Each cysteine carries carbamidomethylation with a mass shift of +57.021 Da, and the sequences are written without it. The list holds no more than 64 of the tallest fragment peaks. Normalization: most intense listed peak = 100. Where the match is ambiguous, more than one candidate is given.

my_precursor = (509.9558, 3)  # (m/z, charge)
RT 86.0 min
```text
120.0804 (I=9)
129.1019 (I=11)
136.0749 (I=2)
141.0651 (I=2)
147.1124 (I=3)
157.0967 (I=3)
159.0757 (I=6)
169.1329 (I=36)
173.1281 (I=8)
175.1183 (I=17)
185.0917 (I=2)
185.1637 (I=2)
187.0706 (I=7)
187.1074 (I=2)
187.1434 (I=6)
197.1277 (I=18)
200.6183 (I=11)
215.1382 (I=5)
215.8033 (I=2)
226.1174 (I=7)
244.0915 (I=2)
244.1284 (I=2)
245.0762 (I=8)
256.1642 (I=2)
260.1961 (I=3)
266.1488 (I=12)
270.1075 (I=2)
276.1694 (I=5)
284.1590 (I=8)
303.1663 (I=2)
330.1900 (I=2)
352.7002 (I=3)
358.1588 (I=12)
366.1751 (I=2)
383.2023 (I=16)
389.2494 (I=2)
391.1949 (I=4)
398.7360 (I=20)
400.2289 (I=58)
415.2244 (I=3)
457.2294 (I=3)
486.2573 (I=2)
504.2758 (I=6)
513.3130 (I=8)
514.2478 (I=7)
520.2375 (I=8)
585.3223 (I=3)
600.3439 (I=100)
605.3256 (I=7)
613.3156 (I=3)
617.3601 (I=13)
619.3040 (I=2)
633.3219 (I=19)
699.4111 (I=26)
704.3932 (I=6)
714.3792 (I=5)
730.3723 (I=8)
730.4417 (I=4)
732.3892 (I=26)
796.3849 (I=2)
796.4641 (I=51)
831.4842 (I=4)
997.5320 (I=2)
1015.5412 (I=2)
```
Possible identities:
1) FKDEIVPVSIPQR, 0.99
Matched peaks:
```text
120.0804 (I=9) Imm-F
129.1019 (I=11) ?
136.0749 (I=2) ?
141.0651 (I=2) ?
147.1124 (I=3) ?
157.0967 (I=3) ?
159.0757 (I=6) ?
169.1329 (I=36) int. VP-CO
173.1281 (I=8) ?
175.1183 (I=17) y(1)
185.0917 (I=2) ?
185.1637 (I=2) ?
187.0706 (I=7) ?
187.1074 (I=2) int. VS
187.1434 (I=6) ?
197.1277 (I=18) int. VP
200.6183 (I=11) y(3)^2+
215.1382 (I=5) ?
215.8033 (I=2) ?
226.1174 (I=7) int. PQ
244.0915 (I=2) ?
244.1284 (I=2) int. KD
245.0762 (I=8) int. DE
256.1642 (I=2) ?
260.1961 (I=3) ?
266.1488 (I=12) int. PVS-H2O
270.1075 (I=2) ?
276.1694 (I=5) b(2)
284.1590 (I=8) int. PVS
303.1663 (I=2) ?
330.1900 (I=2) ?
352.7002 (I=3) ?
358.1588 (I=12) int. DEI
366.1751 (I=2) ?
383.2023 (I=16) y(3)-NH3
389.2494 (I=2) ?
391.1949 (I=4) b(3)
398.7360 (I=20) y(7)^2+
400.2289 (I=58) y(3)
415.2244 (I=3) b(7)^2+
457.2294 (I=3) int. DEIV
486.2573 (I=2) int. KDEI
504.2758 (I=6) precursor-NH3^3+
513.3130 (I=8) y(4)
514.2478 (I=7) ?
520.2375 (I=8) b(4)
585.3223 (I=3) ?
600.3439 (I=100) y(5)
605.3256 (I=7) a(5)
613.3156 (I=3) ?
617.3601 (I=13) ?
619.3040 (I=2) ?
633.3219 (I=19) b(5)
699.4111 (I=26) y(6)
704.3932 (I=6) a(6)
714.3792 (I=5) b(6)-H2O
730.3723 (I=8) ?
730.4417 (I=4) ?
732.3892 (I=26) b(6)
796.3849 (I=2) ?
796.4641 (I=51) y(7)
831.4842 (I=4) ?
997.5320 (I=2) b(9)-H2O
1015.5412 (I=2) b(9)
```

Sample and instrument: Proteins were proteolysed with trypsin. Run on Q Exactive HF.